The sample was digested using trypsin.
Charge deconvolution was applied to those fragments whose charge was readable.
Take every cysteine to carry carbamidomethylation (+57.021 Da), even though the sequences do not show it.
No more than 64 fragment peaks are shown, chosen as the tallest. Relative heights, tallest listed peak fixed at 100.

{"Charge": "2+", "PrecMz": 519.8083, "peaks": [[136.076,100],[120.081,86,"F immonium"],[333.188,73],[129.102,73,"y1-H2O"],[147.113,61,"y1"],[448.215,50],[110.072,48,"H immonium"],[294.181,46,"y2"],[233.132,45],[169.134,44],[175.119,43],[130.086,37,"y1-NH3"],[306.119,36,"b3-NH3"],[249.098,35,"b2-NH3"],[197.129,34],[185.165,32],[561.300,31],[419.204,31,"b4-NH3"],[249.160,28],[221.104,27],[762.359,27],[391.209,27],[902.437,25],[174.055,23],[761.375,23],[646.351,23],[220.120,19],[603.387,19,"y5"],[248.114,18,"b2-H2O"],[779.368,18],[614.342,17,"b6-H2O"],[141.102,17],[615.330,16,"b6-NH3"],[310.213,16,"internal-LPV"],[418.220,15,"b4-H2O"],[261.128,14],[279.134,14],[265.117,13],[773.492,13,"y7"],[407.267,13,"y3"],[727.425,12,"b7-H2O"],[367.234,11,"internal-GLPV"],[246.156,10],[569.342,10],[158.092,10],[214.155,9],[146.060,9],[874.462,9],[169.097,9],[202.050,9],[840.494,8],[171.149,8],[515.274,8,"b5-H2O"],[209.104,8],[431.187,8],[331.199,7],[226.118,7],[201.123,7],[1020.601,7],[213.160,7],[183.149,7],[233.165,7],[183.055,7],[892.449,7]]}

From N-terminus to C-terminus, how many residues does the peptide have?
Peptide length = 9 residues.

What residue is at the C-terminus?
Lysine [K].

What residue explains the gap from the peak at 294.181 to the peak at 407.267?
For a gap of 113.086, the match is leucine or isoleucine (L/I), with residue mass 113.084.

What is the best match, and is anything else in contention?
1) QHGLPVIFK (confidence 0.99)

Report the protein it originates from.
Pyruvate carboxylase (LOC118267677, A0A9R0DMK4, Spodoptera frugiperda), residues 189 to 197; the same sequence is also encoded elsewhere (other genes: 2).

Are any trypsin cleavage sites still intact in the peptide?
No missed cleavages.

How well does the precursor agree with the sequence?
Error -0.1 ppm vs. calculated m/z 519.8084.

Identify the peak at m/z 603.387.
The signal at m/z 603.387 corresponds to y5, namely the last 5 residues (PVIFK), charge 1+.